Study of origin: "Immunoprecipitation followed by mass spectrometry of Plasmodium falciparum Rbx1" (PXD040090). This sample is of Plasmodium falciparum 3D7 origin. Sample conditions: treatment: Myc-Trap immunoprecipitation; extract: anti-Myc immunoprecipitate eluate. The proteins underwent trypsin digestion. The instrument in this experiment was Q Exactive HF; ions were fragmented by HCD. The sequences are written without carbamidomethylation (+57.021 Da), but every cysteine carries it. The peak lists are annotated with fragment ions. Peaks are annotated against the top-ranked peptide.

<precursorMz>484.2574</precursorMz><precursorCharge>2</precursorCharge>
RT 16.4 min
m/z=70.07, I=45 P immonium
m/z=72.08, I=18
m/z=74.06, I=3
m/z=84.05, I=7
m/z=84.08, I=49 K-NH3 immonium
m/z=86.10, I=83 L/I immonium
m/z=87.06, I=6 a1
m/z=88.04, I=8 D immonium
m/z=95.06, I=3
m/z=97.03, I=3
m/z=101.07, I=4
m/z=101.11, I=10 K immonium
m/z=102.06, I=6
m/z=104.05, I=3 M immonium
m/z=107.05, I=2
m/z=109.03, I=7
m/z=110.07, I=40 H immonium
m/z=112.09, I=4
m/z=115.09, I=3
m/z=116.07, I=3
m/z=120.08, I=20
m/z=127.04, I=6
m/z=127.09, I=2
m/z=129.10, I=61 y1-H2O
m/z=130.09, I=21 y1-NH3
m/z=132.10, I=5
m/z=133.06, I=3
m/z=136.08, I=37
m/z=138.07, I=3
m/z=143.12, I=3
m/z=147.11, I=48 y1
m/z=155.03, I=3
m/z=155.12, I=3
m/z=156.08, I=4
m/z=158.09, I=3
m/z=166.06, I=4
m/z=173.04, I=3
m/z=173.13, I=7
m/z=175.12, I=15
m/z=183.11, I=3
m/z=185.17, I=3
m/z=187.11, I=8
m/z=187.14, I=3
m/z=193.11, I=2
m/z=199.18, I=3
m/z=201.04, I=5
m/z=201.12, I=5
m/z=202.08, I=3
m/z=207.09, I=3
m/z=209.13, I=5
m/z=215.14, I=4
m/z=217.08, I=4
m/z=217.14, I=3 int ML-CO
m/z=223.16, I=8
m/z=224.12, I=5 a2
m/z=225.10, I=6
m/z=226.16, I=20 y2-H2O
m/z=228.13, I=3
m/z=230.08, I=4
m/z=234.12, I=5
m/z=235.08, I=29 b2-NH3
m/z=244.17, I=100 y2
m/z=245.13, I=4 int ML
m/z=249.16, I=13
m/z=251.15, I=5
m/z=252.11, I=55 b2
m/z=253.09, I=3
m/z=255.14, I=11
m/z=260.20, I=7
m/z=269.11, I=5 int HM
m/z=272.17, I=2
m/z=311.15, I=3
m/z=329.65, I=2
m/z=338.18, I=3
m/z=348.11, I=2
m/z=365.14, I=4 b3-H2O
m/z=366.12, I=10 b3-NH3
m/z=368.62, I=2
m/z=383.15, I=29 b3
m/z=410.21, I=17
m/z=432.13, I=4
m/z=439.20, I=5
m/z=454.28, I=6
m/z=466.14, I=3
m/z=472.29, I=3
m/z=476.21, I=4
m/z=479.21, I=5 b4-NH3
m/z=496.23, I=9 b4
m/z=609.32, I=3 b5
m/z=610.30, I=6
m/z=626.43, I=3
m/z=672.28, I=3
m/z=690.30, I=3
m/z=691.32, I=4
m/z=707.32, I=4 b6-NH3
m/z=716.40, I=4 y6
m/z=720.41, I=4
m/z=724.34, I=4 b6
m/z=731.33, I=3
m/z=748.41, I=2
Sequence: NHMLLDPK - very strong
Modified residues: none
Elemental formula: C42H70N12O12S
Calculated mass: 966.4957 Da
Precursor error: +4.7 ppm
Explained intensity: 64%
Bonds covered: 6 of 7
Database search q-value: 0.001
Taxon: Plasmodium falciparum